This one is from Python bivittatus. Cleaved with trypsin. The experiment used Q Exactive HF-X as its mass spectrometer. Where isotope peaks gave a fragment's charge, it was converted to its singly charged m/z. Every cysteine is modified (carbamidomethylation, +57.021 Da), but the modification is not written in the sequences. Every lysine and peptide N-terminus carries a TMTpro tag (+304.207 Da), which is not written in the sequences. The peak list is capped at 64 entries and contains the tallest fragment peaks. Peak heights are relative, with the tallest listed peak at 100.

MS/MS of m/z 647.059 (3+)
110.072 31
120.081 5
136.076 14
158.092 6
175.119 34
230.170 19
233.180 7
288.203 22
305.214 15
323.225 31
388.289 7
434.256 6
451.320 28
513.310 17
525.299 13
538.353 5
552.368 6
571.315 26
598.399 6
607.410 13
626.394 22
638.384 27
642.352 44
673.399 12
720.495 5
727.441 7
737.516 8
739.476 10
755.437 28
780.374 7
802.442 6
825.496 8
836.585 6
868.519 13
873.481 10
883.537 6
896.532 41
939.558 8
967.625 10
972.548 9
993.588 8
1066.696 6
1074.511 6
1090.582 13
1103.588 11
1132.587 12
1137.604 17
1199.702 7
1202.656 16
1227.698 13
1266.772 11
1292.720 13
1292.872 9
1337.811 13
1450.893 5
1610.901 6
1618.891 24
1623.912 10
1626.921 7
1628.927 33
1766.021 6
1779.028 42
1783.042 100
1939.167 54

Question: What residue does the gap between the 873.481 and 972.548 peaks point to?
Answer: The match is valine (V): gap 99.067, residue mass 99.068.

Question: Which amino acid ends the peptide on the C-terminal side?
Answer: Residue: arginine (R).

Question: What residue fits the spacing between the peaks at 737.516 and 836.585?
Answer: With a residue mass of 99.068, valine (V) matches the gap of 99.069.

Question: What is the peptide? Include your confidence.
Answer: KVMVAEALNISR (99%)

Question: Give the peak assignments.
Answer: 158.09 is y1-NH3, 175.12 is y1, 305.21 is cleaved tag, 673.40 is y6, 737.52 is b1, 802.44 is y7, 836.59 is b2, 873.48 is y8, 967.63 is b3, 972.55 is y9, 1066.70 is b4, 1103.59 is y10, 1202.66 is y11, 1266.77 is b6, 1337.81 is b7, 1450.89 is b8, 1939.17 is precursor

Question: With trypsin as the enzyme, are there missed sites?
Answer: n = 1; after K1.

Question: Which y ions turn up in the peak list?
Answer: y1, y6, y7, y8, y9, y10 and y11.

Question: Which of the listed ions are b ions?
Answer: b1, b2, b3, b4, b6, b7 and b8.